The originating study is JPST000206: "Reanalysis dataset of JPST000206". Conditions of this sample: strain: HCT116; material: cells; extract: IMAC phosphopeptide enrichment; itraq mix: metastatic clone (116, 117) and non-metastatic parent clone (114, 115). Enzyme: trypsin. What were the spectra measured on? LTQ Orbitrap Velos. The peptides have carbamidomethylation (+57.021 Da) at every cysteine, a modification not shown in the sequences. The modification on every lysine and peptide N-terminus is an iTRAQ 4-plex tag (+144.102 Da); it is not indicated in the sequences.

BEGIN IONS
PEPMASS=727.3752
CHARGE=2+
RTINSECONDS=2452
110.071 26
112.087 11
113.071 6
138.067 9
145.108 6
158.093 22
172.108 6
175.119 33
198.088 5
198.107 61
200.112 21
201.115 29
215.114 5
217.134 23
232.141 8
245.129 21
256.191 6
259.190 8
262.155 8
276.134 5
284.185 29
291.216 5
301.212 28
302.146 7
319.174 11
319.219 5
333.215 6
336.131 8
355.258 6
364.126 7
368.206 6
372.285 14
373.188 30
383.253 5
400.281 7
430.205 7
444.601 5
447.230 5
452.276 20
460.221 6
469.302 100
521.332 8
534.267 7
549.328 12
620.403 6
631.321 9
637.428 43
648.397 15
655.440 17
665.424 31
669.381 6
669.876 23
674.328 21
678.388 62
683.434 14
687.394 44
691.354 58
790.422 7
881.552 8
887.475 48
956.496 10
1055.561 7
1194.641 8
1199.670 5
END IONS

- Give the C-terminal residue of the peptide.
  R, arginine.

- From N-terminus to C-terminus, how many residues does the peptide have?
  Peptide length = 11 residues.

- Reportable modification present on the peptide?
  Yes, the peptide carries phosphorylation on S3.

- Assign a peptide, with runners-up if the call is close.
    RVS(ph)PVPFQSGR (very strong)

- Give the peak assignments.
  469.302 -> b3-H3PO4; 678.388 -> precursor-H3PO4++; 691.354 -> y6; 887.475 -> y8; 175.119 -> y1; 665.424 -> b5-H3PO4; 373.188 -> int PFQ; 301.212 -> b1; 217.134 -> int PF-CO; 158.093 -> y1-NH3; 245.129 -> int PF; 674.328 -> y6-NH3; 372.285 -> a2; 112.087 -> R-NH3 immonium; 319.174 -> y3; 956.496 -> y9-H3PO4; 631.321 -> b10-H2O++; 232.141 -> y2; 302.146 -> y3-NH3; 1055.561 -> y10-H3PO4; 364.126 -> int VS(ph)P; 400.281 -> b2; 430.205 -> y4-NH3; 790.422 -> y7; 145.108 -> tag ion; 460.221 -> int PFQS; 333.215 -> b5-H3PO4++; 447.230 -> y4; 215.114 -> y2-NH3; 383.253 -> b2-NH3; 276.134 -> int FQ